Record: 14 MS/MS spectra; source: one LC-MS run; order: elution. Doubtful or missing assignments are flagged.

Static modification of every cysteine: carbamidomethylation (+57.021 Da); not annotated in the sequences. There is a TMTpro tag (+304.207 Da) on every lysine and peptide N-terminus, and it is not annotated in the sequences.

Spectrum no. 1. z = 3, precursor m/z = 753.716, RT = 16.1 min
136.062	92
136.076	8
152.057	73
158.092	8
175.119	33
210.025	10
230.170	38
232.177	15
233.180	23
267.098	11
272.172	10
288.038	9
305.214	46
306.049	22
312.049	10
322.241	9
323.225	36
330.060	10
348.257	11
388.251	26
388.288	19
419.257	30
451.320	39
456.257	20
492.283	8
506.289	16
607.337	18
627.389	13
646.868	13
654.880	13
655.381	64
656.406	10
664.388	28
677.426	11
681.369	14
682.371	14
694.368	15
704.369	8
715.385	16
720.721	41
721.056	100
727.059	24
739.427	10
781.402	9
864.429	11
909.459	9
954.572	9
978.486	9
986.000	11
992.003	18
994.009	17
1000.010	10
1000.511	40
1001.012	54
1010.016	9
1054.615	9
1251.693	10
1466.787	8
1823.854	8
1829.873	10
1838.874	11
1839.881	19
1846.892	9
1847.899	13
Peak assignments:
- 451.320: y1
- 1054.615: y7
- 1839.881: y14
- 419.257: b1
- 506.289: b2
- 607.337: b3
- 694.368: b4
- 781.402: b5
- 909.459: b6
- 677.426: y3-NH3
- 1251.693: y9-H3PO4
- 1466.787: y11-H3PO4
- 978.486: b7-H3PO4
- 720.721: precursor-H3PO4+++
- 305.214: whole tag
- 721.056: precursor-H3PO4+++ iso1
Top hit: NSTSSQS[Phospho]QTSTASRK via the M+1 peak, very likely, 85% / NSTSSQSQTS[Phospho]TASRK via the M+1 peak, long shot, 5%
The peaks do not settle the modification site.
Theoretical neutral mass: 2257.1197 Da
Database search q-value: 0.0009

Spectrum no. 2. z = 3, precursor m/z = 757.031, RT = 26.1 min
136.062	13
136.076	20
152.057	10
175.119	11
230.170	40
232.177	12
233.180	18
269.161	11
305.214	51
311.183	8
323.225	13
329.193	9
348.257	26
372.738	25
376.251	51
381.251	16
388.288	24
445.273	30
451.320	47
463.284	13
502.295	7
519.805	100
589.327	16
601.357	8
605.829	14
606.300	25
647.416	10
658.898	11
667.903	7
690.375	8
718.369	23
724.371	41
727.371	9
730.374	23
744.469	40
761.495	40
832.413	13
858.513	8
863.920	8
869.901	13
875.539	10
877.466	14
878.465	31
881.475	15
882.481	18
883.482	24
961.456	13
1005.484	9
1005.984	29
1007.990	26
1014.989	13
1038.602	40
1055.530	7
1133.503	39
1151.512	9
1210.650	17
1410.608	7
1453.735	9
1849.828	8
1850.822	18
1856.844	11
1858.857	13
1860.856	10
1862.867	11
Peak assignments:
- 451.320: y1
- 761.495: y4
- 381.251: y4++
- 875.539: y5
- 1038.602: y6
- 519.805: y6++
- 1210.650: y8
- 605.829: y8++
- 1453.735: y10
- 727.371: y10++
- 376.251: b1
- 463.284: b2
- 647.416: y3-NH3
- 744.469: y4-NH3
- 372.738: y4-NH3++
- 858.513: y5-NH3
- 445.273: b2-H2O
- 502.295: b3-H2O
- 589.327: b4-H3PO4
- 718.369: b5-H3PO4
- 832.413: b6-H3PO4
- 961.456: b7-H3PO4
- 1133.503: b9-H3PO4
- 1410.608: b11-H3PO4
- 348.257: a1
- 724.371: precursor-H3PO4+++
- 311.183: internal PGR
- 136.076: Y immonium
- 305.214: whole tag
Top hit: ASGS[Phospho]ENEGDYNPGRK, likely, 70% / AS[Phospho]GSENEGDYNPGRK, long shot, 30%
The peaks do not settle the modification site.

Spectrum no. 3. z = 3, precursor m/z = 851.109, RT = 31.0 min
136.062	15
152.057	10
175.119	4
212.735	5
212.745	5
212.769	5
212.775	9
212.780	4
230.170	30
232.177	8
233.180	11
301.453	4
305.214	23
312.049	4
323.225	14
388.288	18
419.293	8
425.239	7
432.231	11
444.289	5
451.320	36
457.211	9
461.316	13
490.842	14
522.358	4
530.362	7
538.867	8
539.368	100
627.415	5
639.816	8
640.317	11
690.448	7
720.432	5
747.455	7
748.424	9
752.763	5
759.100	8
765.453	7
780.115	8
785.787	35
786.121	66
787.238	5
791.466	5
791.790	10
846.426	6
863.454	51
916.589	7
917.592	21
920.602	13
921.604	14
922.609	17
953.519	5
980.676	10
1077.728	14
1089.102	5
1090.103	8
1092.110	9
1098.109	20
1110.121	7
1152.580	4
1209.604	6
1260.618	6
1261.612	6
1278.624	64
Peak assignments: no ion series assigned
Top hit: unassigned

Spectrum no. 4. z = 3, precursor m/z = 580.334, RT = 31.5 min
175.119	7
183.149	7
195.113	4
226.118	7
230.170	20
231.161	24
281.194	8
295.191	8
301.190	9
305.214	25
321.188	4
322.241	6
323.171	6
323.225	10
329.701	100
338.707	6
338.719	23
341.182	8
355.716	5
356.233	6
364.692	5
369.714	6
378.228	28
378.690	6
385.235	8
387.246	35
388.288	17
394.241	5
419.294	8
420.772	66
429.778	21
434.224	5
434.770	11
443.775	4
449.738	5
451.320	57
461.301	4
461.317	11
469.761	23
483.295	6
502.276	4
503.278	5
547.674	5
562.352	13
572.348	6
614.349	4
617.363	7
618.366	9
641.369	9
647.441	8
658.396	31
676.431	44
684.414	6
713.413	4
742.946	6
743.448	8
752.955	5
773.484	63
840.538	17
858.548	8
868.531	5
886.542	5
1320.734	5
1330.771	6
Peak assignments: no ion series assigned
Top hit: unknown

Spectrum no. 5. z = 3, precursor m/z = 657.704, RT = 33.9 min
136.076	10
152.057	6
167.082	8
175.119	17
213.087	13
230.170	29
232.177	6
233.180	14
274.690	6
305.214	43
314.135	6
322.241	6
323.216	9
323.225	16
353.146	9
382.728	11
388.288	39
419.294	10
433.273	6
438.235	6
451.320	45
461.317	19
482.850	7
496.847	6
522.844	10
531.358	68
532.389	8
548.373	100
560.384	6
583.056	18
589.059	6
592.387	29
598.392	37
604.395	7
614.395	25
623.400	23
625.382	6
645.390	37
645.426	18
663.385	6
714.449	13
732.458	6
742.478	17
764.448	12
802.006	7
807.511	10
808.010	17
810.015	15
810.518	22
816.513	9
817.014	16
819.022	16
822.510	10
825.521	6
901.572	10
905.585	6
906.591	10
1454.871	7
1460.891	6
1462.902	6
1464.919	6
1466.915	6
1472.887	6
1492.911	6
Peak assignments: no ion series assigned
Top hit: no reliable match

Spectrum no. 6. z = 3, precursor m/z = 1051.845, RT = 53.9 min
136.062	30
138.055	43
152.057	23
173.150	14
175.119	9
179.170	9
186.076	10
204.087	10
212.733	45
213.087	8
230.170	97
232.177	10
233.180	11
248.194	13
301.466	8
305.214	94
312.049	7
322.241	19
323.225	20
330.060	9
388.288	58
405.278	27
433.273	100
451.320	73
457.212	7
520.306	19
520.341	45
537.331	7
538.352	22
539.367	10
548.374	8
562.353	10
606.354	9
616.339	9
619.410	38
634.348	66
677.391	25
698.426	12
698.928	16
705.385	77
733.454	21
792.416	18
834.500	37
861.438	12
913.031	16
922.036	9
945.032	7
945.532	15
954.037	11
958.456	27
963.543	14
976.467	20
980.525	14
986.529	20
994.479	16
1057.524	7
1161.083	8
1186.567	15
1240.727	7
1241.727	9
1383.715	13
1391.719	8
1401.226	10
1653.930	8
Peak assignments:
- 451.320: y1
- 433.273: b1
- 520.306: b2
- 634.348: b3
- 705.385: b4
- 792.416: b5
- 520.341: y2-H3PO4
- 619.410: y3-H3PO4
- 733.454: y4-H3PO4
- 834.500: y5-H3PO4
- 963.543: y6-H3PO4
- 698.426: y7-H3PO4++
- 1653.930: y9-H3PO4
- 616.339: b3-H2O
- 861.438: b6-H3PO4
- 976.467: b7-H3PO4
- 405.278: a1
- 606.354: a3
- 677.391: a4
- 562.353: internal EK
- 305.214: whole tag
- 698.928: y7-H3PO4++ iso1
Top hit: QSNASS[Phospho]DVEVEEKETNVS[Phospho]K via the M+1 peak, near certain, 98%
Theoretical neutral mass: 3151.5145 Da

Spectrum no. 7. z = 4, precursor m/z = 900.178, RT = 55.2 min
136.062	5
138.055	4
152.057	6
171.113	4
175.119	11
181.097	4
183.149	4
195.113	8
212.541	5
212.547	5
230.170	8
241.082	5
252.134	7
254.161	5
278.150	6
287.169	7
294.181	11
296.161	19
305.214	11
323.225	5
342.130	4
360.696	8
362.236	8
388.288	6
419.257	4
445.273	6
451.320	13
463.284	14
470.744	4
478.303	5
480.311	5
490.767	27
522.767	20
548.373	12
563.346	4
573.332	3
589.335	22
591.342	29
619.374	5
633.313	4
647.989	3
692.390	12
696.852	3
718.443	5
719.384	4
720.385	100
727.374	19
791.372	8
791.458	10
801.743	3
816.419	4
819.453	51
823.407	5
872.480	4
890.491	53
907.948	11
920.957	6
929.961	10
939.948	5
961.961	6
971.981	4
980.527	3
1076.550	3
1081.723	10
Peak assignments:
- 175.119: y1
- 791.372: y7
- 522.767: y9++
- 362.236: b1
- 463.284: b2
- 591.342: b3
- 720.385: b4
- 819.453: b5
- 890.491: b6
- 727.374: y7-CH4SO
- 980.527: y9-CH4SO
- 490.767: y9-CH4SO++
- 961.961: y18-H3PO4++
- 445.273: b2-H2O
- 573.332: b3-H2O
- 872.480: b6-H2O
- 563.346: a3
- 692.390: a4
- 791.458: a5
- 171.113: internal VA
- 195.113: internal PP
- 254.161: internal PR
- 305.214: whole tag
Top hit: GTQEVAPPT[Phospho]PLTPTSHTANTS[Phospho]PRPVSGM[Oxidation]ER via the M+1 peak, long shot, 30% / GTQEVAPPTPLT[Phospho]PTSHTANTS[Phospho]PRPVSGM[Oxidation]ER via the M+1 peak, long shot, 20% / GTQEVAPPT[Phospho]PLTPTS[Phospho]HTANTSPRPVSGM[Oxidation]ER via the M+1 peak, long shot, 10% / GTQEVAPPTPLT[Phospho]PTS[Phospho]HTANTSPRPVSGM[Oxidation]ER via the M+1 peak, long shot, 5%
The peaks do not settle the modification site.

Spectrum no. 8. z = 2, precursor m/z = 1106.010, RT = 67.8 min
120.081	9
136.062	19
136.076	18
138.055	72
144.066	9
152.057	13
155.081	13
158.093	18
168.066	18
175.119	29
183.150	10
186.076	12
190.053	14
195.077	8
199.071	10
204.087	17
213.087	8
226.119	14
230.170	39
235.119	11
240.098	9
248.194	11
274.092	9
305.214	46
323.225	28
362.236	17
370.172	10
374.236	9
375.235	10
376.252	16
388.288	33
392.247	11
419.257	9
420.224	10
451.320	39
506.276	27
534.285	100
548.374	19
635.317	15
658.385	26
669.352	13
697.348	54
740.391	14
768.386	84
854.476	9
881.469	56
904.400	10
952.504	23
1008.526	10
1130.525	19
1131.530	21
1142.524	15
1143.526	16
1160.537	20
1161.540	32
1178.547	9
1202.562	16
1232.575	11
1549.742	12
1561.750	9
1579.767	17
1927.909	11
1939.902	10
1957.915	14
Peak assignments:
- 175.119: y1
- 375.235: y3
- 506.276: y4
- 635.317: y5
- 362.236: b1
- 419.257: b2
- 534.285: b3
- 697.348: b4
- 768.386: b5
- 881.469: b6
- 952.504: b7
- 158.093: y1-NH3
- 1160.537: y11-H3PO4
- 669.352: a4
- 740.391: a5
- 226.119: internal APG
- 370.172: internal PGSQ
- 136.076: Y immonium
- 305.214: whole tag
- 1161.540: y11-H3PO4 iso1
Top hit: GGDYALAPGSQSS[Phospho]EMSLR via the M+1 peak, toss-up, 45% / GGDYALAPGS[Phospho]QSSEMSLR via the M+1 peak, long shot, 35% / GGDYALAPGSQS[Phospho]SEMSLR via the M+1 peak, long shot, 15%
The peaks do not settle the modification site.

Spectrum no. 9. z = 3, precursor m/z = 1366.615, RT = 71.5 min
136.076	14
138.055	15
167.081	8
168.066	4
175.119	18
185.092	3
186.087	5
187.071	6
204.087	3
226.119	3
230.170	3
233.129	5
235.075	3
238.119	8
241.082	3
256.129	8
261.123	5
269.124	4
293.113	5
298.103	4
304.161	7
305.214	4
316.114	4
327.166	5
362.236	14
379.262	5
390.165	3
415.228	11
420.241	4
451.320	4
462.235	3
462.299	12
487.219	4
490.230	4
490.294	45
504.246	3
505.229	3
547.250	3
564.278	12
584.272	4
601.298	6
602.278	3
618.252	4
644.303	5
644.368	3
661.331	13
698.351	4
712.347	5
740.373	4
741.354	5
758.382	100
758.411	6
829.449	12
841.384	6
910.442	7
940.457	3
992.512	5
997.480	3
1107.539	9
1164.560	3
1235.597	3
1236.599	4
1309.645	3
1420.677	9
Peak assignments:
- 175.119: y1
- 304.161: y2
- 564.278: y4
- 661.331: y5
- 758.382: y6
- 362.236: b1
- 490.294: b2
- 644.368: b4
- 547.250: y4-NH3
- 644.303: y5-NH3
- 740.373: y6-H2O
- 741.354: y6-NH3
- 462.299: a2
- 167.081: internal PS-H2O
- 185.092: internal PS
- 186.087: internal GQ
- 226.119: internal QP
- 233.129: internal PY-CO
- 235.075: internal SM[Oxidation]
- 238.119: internal PSA-H2O
- 256.129: internal PSA
- 261.123: internal PY
- 293.113: internal YE
- 327.166: internal PSAA
- 390.165: internal PYE
- 487.219: internal PPYE
- 490.230: internal PSAAY
- 584.272: internal PPPYE
- 136.076: Y immonium
- 305.214: whole tag
Top hit: GQPGSAYDGTGQPSAAYLSM[Oxidation]SQGAVANANST[Phospho]PPPYER, long shot, 20% / GQPGSAYDGTGQPSAAYLSM[Oxidation]SQGAVANANS[Phospho]TPPPYER, long shot, 15% / GQPGSAYDGTGQPSAAYLSM[Oxidation]S[Phospho]QGAVANANSTPPPYER, long shot, 5% / GQPGSAYDGTGQPSAAYLS[Phospho]M[Oxidation]SQGAVANANSTPPPYER, long shot, 5%
The peaks do not settle the modification site.

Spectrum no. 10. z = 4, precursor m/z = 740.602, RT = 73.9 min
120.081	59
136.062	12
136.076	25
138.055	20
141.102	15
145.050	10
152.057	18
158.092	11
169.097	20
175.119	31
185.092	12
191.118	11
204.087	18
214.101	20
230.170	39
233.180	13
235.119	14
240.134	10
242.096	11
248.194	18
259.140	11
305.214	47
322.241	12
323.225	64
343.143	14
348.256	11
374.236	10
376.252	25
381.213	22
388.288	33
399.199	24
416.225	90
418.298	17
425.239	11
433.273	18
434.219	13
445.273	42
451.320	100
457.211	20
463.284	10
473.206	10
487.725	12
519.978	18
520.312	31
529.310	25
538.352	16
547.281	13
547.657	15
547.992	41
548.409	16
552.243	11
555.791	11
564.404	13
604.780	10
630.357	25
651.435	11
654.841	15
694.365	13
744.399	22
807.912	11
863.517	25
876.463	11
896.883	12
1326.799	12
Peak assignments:
- 175.119: y1
- 416.225: y4
- 529.310: y5
- 630.357: y6
- 744.399: y7
- 376.252: b1
- 158.092: y1-NH3
- 399.199: y4-NH3
- 445.273: b2-H3PO4
- 487.725: b6-H3PO4++
- 604.780: b8-H3PO4++
- 348.256: a1
- 240.134: internal PAA
- 120.081: F immonium
- 136.076: Y immonium
- 305.214: whole tag
Top hit: AS[Phospho]PQHS[Phospho]PHYLASSPAAFNTLPSGR via the M+2 peak, very likely, 85%
Theoretical neutral mass: 2956.3595 Da

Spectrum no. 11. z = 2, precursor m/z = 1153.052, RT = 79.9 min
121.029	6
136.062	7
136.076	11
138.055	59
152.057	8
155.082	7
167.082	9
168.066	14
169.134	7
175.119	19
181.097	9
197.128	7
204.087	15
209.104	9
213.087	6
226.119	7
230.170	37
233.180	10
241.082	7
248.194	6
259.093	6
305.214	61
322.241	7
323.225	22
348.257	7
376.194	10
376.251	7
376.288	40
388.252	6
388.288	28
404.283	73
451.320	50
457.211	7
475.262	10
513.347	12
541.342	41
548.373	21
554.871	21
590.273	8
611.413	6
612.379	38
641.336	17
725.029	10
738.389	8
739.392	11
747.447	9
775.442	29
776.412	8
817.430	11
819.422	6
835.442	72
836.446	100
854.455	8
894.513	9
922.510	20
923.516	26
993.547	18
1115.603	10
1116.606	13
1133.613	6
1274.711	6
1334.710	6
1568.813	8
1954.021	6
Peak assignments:
- 175.119: y1
- 376.194: y4
- 475.262: y5
- 404.283: b1
- 541.342: b2
- 612.379: b3
- 775.442: b4
- 922.510: b5
- 993.547: b6
- 641.336: y7-H3PO4
- 738.389: y8-H3PO4
- 835.442: y9-H3PO4
- 376.288: a1
- 513.347: a2
- 747.447: a4
- 894.513: a5
- 136.076: Y immonium
- 305.214: whole tag
- 739.392: y8-H3PO4 iso1
- 836.446: y9-H3PO4 iso1
- 923.516: b5 iso1
Top hit: VHAYFAPVT[Phospho]PPPS[Phospho]VGGSR via the M+2 peak, near certain, 98%
Theoretical neutral mass: 2302.0873 Da
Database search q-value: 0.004

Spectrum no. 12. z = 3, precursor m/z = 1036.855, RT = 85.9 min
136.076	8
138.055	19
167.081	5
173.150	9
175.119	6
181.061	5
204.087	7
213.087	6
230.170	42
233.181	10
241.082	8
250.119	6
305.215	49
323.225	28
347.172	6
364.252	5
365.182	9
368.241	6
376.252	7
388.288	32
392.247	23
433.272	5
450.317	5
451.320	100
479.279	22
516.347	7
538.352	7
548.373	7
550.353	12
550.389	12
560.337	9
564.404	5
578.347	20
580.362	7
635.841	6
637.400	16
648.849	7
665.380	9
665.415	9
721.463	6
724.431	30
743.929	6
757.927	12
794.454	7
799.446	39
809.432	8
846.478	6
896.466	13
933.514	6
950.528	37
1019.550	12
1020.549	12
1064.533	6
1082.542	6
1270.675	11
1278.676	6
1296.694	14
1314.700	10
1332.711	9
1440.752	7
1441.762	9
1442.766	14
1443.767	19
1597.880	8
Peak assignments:
- 451.320: y1
- 637.400: y2
- 724.431: y3
- 950.528: y5
- 392.247: b1
- 479.279: b2
- 578.347: b3
- 665.380: b4
- 809.432: b6
- 896.466: b7
- 1082.542: b8
- 757.927: b9++
- 1019.550: y6-H3PO4
- 1314.700: y9-H3PO4
- 560.337: b3-H2O
- 1064.533: b8-H2O
- 1597.880: b10-H3PO4
- 799.446: b10-H3PO4++
- 364.252: a1
- 550.353: a3
- 305.215: whole tag
- 1020.549: y6-H3PO4 iso1
Top hit: SSVSSGSWKT[Phospho]PPTS[Phospho]PESWK via the M+1 peak, very likely, 95%
Theoretical neutral mass: 3106.5235 Da

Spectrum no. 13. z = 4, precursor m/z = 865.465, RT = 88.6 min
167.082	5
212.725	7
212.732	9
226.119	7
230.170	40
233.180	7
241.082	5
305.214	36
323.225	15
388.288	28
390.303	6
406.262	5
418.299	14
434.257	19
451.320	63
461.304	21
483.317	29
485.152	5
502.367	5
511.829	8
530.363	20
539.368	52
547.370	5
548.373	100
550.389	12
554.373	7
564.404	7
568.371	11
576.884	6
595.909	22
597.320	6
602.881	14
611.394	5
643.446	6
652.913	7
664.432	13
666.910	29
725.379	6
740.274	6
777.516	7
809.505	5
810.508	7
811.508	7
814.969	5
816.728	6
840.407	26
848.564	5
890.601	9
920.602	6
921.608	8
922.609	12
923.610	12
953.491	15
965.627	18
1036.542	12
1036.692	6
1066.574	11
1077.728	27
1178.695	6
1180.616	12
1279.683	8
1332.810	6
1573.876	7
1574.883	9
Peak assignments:
- 451.320: y1
- 548.373: y2
- 1077.728: y4
- 539.368: y4++
- 595.909: y5++
- 418.299: b1
- 965.627: b3
- 483.317: b3++
- 511.829: b4++
- 568.371: b5++
- 530.363: y2-H2O
- 602.881: b6-H3PO4++
- 1332.810: b7-H3PO4
- 666.910: b7-H3PO4++
- 390.303: a1
- 226.119: internal QP
- 643.446: internal IPK
- 305.214: whole tag
Top hit: LKN[Deamidated]GLS[Phospho]QPS[Phospho]EEEADIPKPK via the M+1 peak, toss-up, 50%

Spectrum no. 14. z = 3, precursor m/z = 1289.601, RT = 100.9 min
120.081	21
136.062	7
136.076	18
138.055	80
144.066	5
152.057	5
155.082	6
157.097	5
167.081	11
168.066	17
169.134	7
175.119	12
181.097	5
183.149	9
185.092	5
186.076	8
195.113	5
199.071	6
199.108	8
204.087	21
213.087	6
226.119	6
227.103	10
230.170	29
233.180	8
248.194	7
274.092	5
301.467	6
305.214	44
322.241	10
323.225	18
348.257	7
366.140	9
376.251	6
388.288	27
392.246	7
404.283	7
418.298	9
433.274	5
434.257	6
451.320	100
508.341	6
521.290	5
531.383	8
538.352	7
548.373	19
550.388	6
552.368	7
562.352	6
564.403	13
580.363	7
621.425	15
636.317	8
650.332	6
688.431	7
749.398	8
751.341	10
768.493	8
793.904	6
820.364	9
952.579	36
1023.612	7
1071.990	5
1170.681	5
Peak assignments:
- 451.320: y1
- 564.403: y2
- 621.425: y3
- 768.493: y4
- 952.579: y6
- 1023.612: y7
- 1170.681: y8
- 392.246: b1
- 521.290: b2
- 636.317: b3
- 751.341: b4
- 820.364: b5-H3PO4
- 120.081: F immonium
- 305.214: whole tag
Top hit: SEDDS[Phospho]AKFDS[Phospho]NEEDTASVFAPSFGLK via the M+1 peak, long shot, 30% / SEDDS[Phospho]AKFDSNEEDTAS[Phospho]VFAPSFGLK via the M+1 peak, long shot, 20% / SEDDS[Phospho]AKFDSNEEDT[Phospho]ASVFAPSFGLK via the M+1 peak, long shot, 15% / SEDDS[Phospho]AKFDSN[Deamidated]EEDT[Phospho]ASVFAPSFGLK, long shot, 10%

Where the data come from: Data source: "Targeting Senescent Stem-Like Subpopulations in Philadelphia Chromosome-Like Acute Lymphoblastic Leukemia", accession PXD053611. Taxon: Mus musculus. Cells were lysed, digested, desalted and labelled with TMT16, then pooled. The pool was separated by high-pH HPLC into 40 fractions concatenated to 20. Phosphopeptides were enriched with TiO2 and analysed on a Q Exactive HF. The sample: run type: fraction series; material: leukemia cells from xenograft; health: CRLF2-rearranged Ph-like B-cell acute lymphoblastic leukemia; treatment: ruxolitinib in vivo; extract: TiO2 phosphopeptide enrichment; mixed channels: ruxolitinib 0, 3, 7, 28, 56 days in two xenograft models; fraction: 16. Proteins were cut into peptides with trypsin. Tandem mass spectra were obtained on Q Exactive HF by means of HCD fragmentation.